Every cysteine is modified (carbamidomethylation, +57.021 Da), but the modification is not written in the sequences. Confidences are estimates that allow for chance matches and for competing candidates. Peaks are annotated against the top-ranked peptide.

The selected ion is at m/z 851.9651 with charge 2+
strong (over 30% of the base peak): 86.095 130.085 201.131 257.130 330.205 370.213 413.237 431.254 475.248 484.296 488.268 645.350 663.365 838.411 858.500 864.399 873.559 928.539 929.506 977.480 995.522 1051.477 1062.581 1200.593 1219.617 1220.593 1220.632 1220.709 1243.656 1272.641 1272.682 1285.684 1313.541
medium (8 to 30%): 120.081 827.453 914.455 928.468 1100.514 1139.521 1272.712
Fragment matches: nothing assigned
Top hit: none found
Precursor neutral mass: 1701.916 Da

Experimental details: The material is from Escherichia coli. Experimental condition: extract: phosphopeptide enrichment. Digestion: trypsin. The instrument was TripleTOF 5600.